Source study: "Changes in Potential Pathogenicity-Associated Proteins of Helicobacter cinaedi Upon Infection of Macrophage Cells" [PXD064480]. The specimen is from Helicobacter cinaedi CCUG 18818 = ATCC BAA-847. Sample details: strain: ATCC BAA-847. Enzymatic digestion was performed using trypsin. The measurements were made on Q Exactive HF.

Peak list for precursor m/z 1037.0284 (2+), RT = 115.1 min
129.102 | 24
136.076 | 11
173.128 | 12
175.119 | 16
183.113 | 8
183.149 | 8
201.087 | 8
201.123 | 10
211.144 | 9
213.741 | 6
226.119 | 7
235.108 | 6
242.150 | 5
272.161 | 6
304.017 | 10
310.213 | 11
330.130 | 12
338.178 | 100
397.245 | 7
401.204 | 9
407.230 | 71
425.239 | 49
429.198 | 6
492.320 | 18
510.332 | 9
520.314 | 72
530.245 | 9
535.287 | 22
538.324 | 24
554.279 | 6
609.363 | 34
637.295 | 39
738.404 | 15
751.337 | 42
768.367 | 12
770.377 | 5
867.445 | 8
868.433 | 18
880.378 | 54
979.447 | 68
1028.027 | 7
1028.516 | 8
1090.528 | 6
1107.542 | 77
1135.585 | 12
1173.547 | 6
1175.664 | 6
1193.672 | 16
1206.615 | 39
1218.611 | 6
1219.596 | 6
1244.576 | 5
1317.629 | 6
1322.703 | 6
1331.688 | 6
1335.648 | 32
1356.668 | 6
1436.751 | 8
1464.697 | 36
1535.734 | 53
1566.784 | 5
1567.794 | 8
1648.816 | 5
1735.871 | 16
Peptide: (pyro)-QLISIAEEVKVENPSDYR, probability 0.99
Formula: C91H145N23O32
Calculated monoisotopic mass: 2072.0426 Da
Precursor error: -0.2 ppm
Protein: Transcription termination factor Rho (rho, A0AAI8QH47)
Position in protein: 26-43
Taxon: Helicobacter cinaedi
Stretches of unproven order: Q1-S4, P14-D16
Assigned peaks: 136.08 -> Y immonium; 173.13 -> internal-IS-CO; 175.12 -> y1; 183.11 -> internal-IS-H2O; 201.09 -> internal-AE; 201.12 -> internal-IS; 272.16 -> internal-SIA; 310.21 -> a3; 330.13 -> internal-AEE; 338.18 -> y2; 397.25 -> a4; 401.20 -> internal-SIAE; 407.23 -> b4-H2O; 425.24 -> b4; 429.20 -> internal-AEEV; 520.31 -> b5-H2O; 538.32 -> b5; 554.28 -> y9++; 609.36 -> b6; 637.30 -> y5; 738.40 -> b7; 751.34 -> y6; 768.37 -> y13++; 867.45 -> b8; 868.43 -> b16++; 880.38 -> y7; 979.45 -> y8; 1028.03 -> p-H2O++; 1028.52 -> p-NH3++; 1090.53 -> y9-NH3; 1107.54 -> y9; 1175.66 -> b11-H2O; 1193.67 -> b11; 1206.62 -> y10; 1317.63 -> y11-H2O; 1335.65 -> y11; 1436.75 -> b13; 1464.70 -> y12; 1535.73 -> y13; 1648.82 -> y14; 1735.87 -> b16